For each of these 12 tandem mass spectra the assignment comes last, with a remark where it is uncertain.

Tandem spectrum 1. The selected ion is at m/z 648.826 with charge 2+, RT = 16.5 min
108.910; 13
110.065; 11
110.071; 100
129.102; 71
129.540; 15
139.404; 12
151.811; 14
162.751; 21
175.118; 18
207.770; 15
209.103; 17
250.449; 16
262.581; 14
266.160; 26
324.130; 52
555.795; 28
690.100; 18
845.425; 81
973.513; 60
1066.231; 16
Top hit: none found

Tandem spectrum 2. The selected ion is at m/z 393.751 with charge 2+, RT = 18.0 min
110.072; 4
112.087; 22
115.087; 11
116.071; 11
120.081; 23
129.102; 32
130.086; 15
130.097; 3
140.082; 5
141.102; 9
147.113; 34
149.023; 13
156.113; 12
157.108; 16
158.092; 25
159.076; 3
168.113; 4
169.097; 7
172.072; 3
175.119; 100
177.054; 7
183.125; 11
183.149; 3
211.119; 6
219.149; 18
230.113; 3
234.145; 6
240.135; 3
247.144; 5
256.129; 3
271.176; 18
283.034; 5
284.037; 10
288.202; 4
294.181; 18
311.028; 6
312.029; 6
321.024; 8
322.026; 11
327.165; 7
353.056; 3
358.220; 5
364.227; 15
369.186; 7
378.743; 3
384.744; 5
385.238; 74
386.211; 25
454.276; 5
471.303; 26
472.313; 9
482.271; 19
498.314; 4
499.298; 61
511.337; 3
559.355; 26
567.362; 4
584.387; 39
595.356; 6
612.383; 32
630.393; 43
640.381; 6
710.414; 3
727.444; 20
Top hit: RAASLLR
P(correct): 40%
Other contenders: RASAILR (30%); anything else (30%)
Different peptides fit this precursor.
Ions assigned for the first candidate:
  175.119 y1
  385.238 precursor-NH3++
  499.298 b5
  630.393 y6
  584.387 a6
  612.383 b6
  559.355 y5
  471.303 a5
  386.211 b4
  158.092 y1-NH3
  112.087 imm(R-NH3)
  482.271 b5-NH3
  271.176 y2-NH3
  157.108 y1-H2O
  369.186 b4-NH3
  211.119 b2-NH3
  595.356 b6-NH3
  358.220 a4
  384.744 precursor-H2O++
  288.202 y2
  230.113 internal AAS
  159.076 internal AS

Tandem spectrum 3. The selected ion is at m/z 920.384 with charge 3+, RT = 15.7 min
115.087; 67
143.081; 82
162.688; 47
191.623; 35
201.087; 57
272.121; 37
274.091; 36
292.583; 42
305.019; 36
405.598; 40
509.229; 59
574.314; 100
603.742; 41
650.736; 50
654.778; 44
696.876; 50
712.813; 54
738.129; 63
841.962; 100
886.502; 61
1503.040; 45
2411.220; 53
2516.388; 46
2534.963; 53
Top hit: unknown

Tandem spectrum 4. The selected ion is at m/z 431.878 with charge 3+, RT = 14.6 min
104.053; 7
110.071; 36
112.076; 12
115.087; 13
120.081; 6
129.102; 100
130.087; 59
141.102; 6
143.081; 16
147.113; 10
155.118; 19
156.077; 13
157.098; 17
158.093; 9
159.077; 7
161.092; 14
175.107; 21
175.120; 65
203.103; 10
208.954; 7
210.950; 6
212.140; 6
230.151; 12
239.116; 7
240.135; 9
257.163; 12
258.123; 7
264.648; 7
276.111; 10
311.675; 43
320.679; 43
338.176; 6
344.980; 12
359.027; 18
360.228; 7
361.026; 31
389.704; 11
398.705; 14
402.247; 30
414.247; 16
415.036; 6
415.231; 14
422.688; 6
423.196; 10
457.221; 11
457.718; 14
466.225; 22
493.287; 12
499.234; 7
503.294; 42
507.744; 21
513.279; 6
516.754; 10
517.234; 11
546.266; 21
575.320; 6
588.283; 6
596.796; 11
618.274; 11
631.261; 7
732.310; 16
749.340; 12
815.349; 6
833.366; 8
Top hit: no reliable match

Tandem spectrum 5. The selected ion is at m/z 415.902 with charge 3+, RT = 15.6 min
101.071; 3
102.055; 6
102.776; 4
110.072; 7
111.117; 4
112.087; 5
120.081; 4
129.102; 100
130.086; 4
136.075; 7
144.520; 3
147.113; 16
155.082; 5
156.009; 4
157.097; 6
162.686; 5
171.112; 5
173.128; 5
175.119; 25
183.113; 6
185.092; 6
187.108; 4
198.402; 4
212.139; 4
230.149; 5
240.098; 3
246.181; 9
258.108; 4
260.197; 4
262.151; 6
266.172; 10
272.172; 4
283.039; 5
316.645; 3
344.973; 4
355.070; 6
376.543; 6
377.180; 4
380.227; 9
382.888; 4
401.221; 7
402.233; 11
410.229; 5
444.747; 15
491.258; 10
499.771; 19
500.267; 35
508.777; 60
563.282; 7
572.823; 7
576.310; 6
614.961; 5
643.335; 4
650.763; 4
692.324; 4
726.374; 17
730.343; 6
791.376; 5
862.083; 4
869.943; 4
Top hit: TKQEVEISRR
P(correct): 95%
Ions assigned:
  508.777 y8++
  500.267 y8-NH3++
  175.119 y1
  499.771 y8-H2O++
  444.747 y7++
  266.172 y4++
  380.227 y6++
  572.823 y9++
  401.221 y3-NH3
  102.055 imm(E)
  230.149 b2
  112.087 imm(R-NH3)
  410.229 precursor-NH3+++
  212.139 b2-H2O
  101.071 imm(Q)

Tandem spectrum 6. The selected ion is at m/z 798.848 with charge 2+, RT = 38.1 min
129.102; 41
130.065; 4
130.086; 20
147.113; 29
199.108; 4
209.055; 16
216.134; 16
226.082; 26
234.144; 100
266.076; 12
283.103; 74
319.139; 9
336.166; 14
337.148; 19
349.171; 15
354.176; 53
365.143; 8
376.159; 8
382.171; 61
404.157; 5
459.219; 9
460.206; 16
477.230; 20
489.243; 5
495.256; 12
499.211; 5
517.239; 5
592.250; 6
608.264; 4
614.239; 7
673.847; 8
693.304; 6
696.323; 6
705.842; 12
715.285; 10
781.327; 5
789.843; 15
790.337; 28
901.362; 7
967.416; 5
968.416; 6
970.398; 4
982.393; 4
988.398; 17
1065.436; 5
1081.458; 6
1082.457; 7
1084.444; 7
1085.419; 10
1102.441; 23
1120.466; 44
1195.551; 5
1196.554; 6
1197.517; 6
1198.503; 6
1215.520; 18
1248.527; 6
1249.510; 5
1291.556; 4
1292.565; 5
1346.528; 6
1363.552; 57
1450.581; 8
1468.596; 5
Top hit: unknown

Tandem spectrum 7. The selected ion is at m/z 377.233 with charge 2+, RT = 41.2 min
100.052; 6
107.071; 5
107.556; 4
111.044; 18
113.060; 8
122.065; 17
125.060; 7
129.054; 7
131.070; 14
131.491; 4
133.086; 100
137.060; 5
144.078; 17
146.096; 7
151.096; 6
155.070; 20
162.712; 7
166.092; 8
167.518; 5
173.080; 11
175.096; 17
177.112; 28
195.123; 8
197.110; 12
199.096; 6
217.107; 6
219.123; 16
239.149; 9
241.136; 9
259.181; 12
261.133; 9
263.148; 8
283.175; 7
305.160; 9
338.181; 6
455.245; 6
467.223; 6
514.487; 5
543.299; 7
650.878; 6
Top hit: unidentified

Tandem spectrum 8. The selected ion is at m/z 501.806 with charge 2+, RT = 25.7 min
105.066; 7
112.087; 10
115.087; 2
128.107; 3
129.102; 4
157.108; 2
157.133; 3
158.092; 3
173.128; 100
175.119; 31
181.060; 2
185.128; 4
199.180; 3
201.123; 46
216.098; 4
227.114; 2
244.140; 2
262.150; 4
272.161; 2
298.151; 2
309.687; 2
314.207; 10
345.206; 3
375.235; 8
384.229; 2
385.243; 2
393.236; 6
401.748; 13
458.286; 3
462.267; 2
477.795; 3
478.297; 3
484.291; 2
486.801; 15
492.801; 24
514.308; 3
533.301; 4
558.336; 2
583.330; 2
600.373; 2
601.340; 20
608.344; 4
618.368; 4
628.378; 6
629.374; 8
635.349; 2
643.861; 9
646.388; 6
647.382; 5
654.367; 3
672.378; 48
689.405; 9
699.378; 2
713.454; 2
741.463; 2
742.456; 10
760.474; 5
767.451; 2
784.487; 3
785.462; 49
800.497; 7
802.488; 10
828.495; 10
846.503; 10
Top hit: ALSRISLSR
P(correct): 75%
Other contenders: ALSIRSLSR (10%); anything else (15%)
The order of two neighbouring residues is in doubt.
Ions assigned for the first candidate:
  175.119 y1
  492.801 precursor-H2O++
  112.087 imm(R-NH3)
  828.495 b8
  375.235 y3
  800.497 a8
  628.378 b6
  185.128 b2
  262.150 y2
  158.092 y1-NH3
  157.133 a2
  741.463 b7
  462.267 y4
  244.140 y2-H2O
  272.161 b3
  157.108 y1-H2O

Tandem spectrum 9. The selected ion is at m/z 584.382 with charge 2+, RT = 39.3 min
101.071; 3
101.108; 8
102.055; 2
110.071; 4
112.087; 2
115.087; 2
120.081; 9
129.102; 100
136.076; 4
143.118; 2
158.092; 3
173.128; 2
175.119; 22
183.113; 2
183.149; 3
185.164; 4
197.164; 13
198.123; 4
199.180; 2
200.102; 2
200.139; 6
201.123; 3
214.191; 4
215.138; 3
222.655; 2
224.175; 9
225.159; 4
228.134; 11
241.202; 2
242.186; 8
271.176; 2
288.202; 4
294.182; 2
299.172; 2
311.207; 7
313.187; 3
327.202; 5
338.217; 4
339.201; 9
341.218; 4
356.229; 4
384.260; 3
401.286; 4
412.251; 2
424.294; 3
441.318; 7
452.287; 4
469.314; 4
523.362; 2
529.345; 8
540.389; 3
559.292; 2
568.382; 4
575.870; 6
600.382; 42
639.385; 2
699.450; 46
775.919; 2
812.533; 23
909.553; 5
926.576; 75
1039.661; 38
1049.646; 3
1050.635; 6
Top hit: KLAPKDVKIR
P(correct): 70%
Other contenders: anything else (30%)
Ions assigned:
  926.576 y8
  1039.661 y9
  175.119 y1
  224.175 b2-H2O
  242.186 b2
  101.108 a1
  575.870 precursor-NH3++
  909.553 y8-NH3
  327.202 b6++
  214.191 a2
  225.159 b2-NH3
  288.202 y2
  158.092 y1-NH3
  271.176 y2-NH3
  112.087 imm(R-NH3)

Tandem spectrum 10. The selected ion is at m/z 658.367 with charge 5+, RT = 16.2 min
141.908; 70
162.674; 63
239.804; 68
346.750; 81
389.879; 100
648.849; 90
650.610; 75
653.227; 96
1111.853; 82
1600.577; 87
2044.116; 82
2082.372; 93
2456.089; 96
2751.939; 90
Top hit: no peptide assigned

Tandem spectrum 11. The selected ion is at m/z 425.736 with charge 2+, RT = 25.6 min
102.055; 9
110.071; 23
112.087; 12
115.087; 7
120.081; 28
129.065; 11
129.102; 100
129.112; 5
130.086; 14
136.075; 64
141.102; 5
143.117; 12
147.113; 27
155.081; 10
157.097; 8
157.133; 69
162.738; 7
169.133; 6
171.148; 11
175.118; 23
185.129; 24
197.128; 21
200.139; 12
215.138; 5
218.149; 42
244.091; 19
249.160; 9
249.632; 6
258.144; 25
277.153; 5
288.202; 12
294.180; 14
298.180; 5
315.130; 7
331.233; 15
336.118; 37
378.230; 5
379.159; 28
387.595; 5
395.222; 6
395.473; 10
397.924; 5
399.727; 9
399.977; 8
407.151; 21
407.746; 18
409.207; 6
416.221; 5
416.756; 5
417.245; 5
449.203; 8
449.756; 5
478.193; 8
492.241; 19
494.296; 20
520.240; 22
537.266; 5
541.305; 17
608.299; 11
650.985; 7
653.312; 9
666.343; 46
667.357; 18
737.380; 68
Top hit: no peptide assigned

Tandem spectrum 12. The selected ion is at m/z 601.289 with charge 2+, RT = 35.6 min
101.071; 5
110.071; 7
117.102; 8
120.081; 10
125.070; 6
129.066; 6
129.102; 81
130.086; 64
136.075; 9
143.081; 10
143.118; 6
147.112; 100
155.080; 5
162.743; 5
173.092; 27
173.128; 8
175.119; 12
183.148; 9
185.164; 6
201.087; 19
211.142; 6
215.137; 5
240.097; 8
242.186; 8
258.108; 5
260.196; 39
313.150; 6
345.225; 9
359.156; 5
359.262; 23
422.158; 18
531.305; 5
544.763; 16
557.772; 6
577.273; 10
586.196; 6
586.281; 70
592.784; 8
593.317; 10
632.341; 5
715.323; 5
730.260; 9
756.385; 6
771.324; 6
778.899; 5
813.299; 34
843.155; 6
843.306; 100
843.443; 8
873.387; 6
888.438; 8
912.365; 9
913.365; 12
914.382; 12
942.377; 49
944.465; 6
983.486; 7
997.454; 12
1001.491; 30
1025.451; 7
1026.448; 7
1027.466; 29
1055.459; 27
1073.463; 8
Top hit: unidentified

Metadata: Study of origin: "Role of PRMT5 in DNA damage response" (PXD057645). The sample under study is from Homo sapiens. The study examines PRMT5, a symmetric arginine dimethyltransferase, and its interacting nuclear and mitochondrial proteins in human cells, and evaluates arginine methylation of these partners. Protein cleavage by trypsin. MS/MS on Orbitrap Exploris 240, fragmentation by HCD.